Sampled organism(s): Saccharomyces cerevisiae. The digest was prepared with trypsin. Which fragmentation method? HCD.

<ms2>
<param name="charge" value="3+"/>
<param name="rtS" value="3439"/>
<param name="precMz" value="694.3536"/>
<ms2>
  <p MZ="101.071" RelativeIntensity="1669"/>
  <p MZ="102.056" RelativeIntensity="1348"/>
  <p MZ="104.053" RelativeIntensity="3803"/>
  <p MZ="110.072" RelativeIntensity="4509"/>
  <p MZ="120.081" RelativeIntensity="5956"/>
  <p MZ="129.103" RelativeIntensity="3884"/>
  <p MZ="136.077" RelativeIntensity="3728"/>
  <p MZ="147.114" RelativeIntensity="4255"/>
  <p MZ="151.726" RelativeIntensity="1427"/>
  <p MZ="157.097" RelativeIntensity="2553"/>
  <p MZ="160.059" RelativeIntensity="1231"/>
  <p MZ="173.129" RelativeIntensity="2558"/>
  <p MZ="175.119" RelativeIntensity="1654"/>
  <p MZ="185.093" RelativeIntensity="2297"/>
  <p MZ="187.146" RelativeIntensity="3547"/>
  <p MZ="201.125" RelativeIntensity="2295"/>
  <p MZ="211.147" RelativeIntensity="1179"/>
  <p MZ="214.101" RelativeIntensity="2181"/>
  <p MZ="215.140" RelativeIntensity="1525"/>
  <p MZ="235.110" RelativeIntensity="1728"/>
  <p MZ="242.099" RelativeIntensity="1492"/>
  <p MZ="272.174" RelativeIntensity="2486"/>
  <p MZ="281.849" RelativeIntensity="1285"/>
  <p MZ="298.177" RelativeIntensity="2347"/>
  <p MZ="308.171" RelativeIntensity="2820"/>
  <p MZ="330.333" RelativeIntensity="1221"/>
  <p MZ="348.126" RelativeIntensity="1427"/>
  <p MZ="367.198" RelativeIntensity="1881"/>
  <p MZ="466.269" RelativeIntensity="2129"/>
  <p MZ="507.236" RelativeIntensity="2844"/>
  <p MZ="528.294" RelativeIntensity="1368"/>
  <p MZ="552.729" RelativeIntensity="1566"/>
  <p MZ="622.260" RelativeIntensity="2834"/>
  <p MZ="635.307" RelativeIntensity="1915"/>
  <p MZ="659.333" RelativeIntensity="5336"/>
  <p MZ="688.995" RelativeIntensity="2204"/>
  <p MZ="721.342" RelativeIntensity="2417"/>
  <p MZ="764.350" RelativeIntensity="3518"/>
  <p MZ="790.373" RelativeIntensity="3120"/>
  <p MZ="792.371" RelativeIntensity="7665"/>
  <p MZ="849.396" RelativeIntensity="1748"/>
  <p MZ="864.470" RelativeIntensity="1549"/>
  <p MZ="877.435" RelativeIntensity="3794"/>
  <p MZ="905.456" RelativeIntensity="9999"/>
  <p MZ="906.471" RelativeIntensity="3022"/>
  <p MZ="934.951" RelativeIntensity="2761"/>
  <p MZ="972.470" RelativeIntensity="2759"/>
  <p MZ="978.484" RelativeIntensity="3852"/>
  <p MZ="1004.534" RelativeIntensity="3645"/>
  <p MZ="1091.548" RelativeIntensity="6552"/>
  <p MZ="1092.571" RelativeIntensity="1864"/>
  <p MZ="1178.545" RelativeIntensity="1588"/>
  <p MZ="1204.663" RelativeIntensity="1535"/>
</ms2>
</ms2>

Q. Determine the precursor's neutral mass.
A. Result 2080.039 Da; calc: (m/z − 1.00728) × 3.

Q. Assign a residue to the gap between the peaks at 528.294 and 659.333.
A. The gap amounts to 131.039; the matching residue is methionine (M) at residue mass 131.040.

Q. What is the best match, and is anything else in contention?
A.
#1 RGISNMMLSLTIENSEGTK 99%

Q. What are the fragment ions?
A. 102.06: immonium E, 104.05: immonium M, 129.10: y1-H2O, 147.11: y1, 528.29: b5, 635.31: y6, 659.33: b6, 764.35: y7, 790.37: b7, 877.44: y8, 972.47: b9-H2O, 978.48: y9
Likely also present: SPLSVLAVDGGMSR [z=2] - 175.12: y1, 185.09: b2, 298.18: b3, 507.24: y5, 792.37: y8, 905.46: y9, 1004.53: y10